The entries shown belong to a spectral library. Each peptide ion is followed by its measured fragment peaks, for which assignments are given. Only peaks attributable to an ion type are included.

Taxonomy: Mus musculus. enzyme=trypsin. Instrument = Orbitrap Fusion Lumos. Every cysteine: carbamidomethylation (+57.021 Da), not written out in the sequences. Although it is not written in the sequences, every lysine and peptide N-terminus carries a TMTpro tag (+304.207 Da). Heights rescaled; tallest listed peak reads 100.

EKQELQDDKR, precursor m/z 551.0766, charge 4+
Mz 304.215 Int 100.0 "y2^2+"
Mz 175.120 Int 65.8 "y1"
Mz 562.339 Int 46.9 "b4^2+"
Mz 607.426 Int 34.6 "y2"
Mz 361.729 Int 31.9 "y3^2+"
Mz 433.786 Int 24.9 "b2^2+"
Confidence: 99%

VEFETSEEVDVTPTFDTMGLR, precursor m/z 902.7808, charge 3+
Mz 1037.516 Int 100.0 "y9"
Mz 680.400 Int 90.2 "b3"
Mz 809.440 Int 83.9 "b4"
Mz 533.324 Int 62.5 "b2"
Mz 577.313 Int 56.2 "y5"
Mz 404.284 Int 56.0 "b1"
Mz 102.056 Int 53.1 "immonium E"
Mz 175.120 Int 48.8 "y1"
Mz 910.491 Int 36.0 "b5"
Mz 201.126 Int 32.2 "int VT"
Mz 1138.565 Int 31.4 "y10"
Mz 839.414 Int 30.1 "y7"
Mz 979.512 Int 27.6 "b6-18"
Mz 997.519 Int 25.3 "b6"
Mz 120.082 Int 24.7 "immonium F"
Mz 1126.577 Int 24.6 "b7"
Mz 892.484 Int 23.6 "b5-18"
Confidence: 99%